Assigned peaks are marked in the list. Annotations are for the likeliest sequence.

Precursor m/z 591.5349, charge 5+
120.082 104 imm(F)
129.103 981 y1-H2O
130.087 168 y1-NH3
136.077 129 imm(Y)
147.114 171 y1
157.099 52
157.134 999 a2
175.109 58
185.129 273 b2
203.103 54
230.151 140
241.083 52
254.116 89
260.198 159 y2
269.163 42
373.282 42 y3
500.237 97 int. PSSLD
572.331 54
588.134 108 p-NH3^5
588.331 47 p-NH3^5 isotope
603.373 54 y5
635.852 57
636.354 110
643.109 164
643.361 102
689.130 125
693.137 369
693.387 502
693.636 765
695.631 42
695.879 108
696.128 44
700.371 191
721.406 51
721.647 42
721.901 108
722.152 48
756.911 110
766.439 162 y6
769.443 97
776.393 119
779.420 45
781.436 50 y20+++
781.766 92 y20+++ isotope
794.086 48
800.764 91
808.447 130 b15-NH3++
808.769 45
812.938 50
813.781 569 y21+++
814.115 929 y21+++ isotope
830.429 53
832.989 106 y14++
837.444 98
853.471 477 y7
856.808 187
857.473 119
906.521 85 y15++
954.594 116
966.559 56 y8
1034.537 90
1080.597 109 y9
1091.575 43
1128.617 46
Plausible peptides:
* ALTTKPSSLDQFKSKLQNLSYTEILK, 0.99
Mods: none | Elemental formula: C133H221N33O42 | Theoretical neutral mass: 2952.6172 Da | Share of listed intensity explained: 56% | Cleavages seen: 13 of 25 | Protein: Engulfment and cell motility protein 1 (ELMO1, Q92556) | Location: 491-516 | Neutral mass: 2952.638 Da | Order not fixed by the main ion series: A1-L2, T3-K5, S7-Q11, K13-Q17, T22-E23

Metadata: The material is from Homo sapiens. The proteins had been digested by trypsin. Peptide fragmentation: HCD.